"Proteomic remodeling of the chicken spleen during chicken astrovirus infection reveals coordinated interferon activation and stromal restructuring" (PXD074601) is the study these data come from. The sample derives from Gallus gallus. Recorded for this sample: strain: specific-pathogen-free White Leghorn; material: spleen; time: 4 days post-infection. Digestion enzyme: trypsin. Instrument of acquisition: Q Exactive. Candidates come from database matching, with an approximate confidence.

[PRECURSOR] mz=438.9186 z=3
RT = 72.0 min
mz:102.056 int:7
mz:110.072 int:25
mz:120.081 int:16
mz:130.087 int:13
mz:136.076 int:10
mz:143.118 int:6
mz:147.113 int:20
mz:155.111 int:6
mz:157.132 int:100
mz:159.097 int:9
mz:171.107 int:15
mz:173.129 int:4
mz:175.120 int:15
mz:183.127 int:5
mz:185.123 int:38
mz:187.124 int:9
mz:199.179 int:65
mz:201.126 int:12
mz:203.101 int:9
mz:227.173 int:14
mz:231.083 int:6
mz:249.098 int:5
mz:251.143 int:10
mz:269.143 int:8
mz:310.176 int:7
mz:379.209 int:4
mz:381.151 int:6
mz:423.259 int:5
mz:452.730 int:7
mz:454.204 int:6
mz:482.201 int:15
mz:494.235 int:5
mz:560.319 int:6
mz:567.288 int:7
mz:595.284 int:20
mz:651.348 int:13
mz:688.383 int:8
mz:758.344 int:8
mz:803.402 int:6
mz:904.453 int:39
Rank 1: AILITDQHLYK (prob. 99%)
PTMs: none | Formula: C61H99N15O17 | Calculated mass: 1313.7343 Da | Precursor error: -0.3 ppm | Bond coverage: 7 of 10 | Protein: Unconventional myosin-Ig (MYO1G, Q5ZMC2) | Protein positions: 877-887 | Organism: Gallus gallus | Neutral mass: 1313.734 Da
Fragment ions:
mz:102.056 int:7 "unknown"
mz:110.072 int:25 "H immonium"
mz:120.081 int:16 "unknown"
mz:130.087 int:13 "y1-NH3"
mz:136.076 int:10 "Y immonium"
mz:143.118 int:6 "unknown"
mz:147.113 int:20 "y1"
mz:155.111 int:6 "unknown"
mz:157.132 int:100 "a2"
mz:159.097 int:9 "unknown"
mz:171.107 int:15 "unknown"
mz:173.129 int:4 "unknown"
mz:175.120 int:15 "unknown"
mz:183.127 int:5 "unknown"
mz:185.123 int:38 "unknown"
mz:187.124 int:9 "unknown"
mz:199.179 int:65 "unknown"
mz:201.126 int:12 "unknown"
mz:203.101 int:9 "unknown"
mz:227.173 int:14 "unknown"
mz:231.083 int:6 "unknown"
mz:249.098 int:5 "unknown"
mz:251.143 int:10 "unknown"
mz:269.143 int:8 "unknown"
mz:310.176 int:7 "y2"
mz:379.209 int:4 "internal-QHL"
mz:381.151 int:6 "internal-DQH"
mz:423.259 int:5 "y3"
mz:452.730 int:7 "y7++"
mz:454.204 int:6 "unknown"
mz:482.201 int:15 "internal-TDQH"
mz:494.235 int:5 "internal-DQHL"
mz:560.319 int:6 "y4"
mz:567.288 int:7 "unknown"
mz:595.284 int:20 "unknown"
mz:651.348 int:13 "unknown"
mz:688.383 int:8 "y5"
mz:758.344 int:8 "unknown"
mz:803.402 int:6 "y6"
mz:904.453 int:39 "y7"